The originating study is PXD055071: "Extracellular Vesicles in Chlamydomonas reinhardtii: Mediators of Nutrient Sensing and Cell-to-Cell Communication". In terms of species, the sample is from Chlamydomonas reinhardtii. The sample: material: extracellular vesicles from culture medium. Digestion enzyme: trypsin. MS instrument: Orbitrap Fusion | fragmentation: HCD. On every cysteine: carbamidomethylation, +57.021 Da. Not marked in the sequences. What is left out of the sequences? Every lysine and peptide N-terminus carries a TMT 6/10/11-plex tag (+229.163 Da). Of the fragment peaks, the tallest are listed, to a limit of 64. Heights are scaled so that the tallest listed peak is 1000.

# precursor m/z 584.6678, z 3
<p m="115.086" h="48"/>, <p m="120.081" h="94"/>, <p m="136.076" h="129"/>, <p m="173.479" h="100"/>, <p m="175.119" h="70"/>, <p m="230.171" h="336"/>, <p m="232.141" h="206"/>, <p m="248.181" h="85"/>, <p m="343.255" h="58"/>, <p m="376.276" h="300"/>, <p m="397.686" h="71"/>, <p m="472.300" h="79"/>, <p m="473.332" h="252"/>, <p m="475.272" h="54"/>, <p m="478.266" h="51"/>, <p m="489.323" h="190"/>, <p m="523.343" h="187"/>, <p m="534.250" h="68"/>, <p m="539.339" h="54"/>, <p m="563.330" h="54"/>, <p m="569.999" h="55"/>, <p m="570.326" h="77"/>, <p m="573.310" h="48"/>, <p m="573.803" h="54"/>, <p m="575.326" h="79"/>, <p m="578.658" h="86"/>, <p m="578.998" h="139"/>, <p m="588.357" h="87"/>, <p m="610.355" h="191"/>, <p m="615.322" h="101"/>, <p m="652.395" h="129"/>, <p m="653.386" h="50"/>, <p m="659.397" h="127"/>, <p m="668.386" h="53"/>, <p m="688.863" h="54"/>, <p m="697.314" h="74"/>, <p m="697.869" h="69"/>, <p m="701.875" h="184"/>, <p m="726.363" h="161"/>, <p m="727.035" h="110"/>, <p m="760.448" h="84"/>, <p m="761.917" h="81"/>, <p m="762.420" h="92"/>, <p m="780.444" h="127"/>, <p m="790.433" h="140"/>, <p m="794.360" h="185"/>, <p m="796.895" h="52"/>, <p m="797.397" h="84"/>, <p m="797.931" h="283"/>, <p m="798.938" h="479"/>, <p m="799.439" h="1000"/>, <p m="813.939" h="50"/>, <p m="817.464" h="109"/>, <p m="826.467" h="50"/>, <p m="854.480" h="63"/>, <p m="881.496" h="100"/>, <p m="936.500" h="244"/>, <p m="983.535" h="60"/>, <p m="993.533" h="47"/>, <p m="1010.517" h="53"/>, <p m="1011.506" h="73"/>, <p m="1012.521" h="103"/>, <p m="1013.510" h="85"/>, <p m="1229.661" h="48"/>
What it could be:
1. SRPGPFTQEFK, very likely
Mods: only the fixed ones
Theoretical neutral mass: 1750.9772 Da
Explained intensity: 25%
Backbone bonds with an ion: 5 of 10
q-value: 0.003
Taxon: Chlamydomonas reinhardtii
Measured neutral mass: 1750.982 Da
Order taken from the database: S1-F6
Assignments:
120.081  Imm-F
230.171  cleaved tag
376.276  y(1)
478.266  b(7)-17(2+)
523.343  y(2)
578.658  precursor-18(3+)
578.998  precursor-17(3+)
610.355  b(4)-17
615.322  b(9)(2+)
652.395  y(3)
688.863  b(10)(2+)
780.444  y(4)
854.480  b(6)-17
881.496  y(5)
1229.661  b(9)